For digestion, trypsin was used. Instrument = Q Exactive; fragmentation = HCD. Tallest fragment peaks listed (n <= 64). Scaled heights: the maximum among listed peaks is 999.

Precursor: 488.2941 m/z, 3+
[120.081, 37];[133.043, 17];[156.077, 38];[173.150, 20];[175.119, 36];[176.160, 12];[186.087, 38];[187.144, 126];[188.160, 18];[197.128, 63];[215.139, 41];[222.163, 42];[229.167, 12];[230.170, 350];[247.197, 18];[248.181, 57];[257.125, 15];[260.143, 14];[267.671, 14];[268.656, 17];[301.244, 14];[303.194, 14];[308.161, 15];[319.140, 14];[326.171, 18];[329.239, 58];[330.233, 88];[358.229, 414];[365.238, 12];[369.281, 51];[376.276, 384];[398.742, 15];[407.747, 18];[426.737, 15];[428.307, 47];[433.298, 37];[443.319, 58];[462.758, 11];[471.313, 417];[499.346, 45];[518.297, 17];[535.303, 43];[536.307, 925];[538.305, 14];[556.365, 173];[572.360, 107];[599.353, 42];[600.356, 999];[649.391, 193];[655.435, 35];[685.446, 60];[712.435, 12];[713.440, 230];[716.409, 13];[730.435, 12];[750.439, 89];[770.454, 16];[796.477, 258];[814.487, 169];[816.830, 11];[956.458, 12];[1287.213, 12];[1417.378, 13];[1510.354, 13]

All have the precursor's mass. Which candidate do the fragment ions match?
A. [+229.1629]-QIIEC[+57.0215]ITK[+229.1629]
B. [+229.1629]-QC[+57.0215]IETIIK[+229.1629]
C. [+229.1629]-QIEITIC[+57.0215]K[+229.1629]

Answer: C

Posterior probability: 99%
Matched peaks:
imm C(cam): 133.04
IT-CO internal: 187.14
IT-H2O internal: 197.13
IT internal: 215.14
intact tag: 230.17
y2-NH3²⁺: 260.14
y2²⁺: 268.66
a1: 330.23
b1: 358.23
y1: 376.28
a2: 443.32
b2: 471.31
y2-H2O: 518.30
y2: 536.31
a3: 572.36
b3: 600.36
y3: 649.39
a4: 685.45
b4: 713.44
y4: 750.44
b5-H2O: 796.48
b5: 814.49